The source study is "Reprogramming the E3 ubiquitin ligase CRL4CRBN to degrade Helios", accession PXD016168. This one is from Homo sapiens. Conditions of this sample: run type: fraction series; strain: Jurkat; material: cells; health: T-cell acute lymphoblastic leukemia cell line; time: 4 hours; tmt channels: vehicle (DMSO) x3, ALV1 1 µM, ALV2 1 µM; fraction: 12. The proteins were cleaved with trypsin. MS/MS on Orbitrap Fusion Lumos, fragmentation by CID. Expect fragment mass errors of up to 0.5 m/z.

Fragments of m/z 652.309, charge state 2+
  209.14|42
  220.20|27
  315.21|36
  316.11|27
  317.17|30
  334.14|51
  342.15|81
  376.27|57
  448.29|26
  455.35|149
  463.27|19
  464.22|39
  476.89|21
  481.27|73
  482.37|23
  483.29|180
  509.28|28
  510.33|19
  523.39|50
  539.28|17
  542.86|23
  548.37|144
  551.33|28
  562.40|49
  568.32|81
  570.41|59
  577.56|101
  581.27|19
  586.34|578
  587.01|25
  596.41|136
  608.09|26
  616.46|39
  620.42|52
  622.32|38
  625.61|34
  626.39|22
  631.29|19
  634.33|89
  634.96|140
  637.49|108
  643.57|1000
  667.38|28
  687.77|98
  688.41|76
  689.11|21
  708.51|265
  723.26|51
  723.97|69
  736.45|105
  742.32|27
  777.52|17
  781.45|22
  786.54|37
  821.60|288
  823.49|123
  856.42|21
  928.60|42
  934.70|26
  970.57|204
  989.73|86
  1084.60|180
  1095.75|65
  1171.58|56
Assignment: [TMT6plex]-AFNSSSFNSN - firm
Calculated mass: 1302.6043 Da | Explained intensity: 38% | Backbone bonds with an ion: 7 of 9 | Protein's organism: Homo sapiens | Precursor neutral mass: 1302.603 Da | Termini: one end was not made by the enzyme | Order not fixed by the main ion series: A1-F2
Marked peaks: {"y2": 220.20, "y3": 334.14, "y4": 481.27, "y5": 568.32, "y7": 742.32, "y8": 856.42, "b2": 448.29, "b3": 562.40, "b5": 736.45, "b6": 823.49, "b7": 970.57, "b8": 1084.60, "b9": 1171.58, "y3-NH3": 317.17, "y4-H2O": 463.27, "y4-NH3": 464.22, "y5-NH3": 551.33, "precursor-H2O++": 643.57, "y4 iso1": 482.37}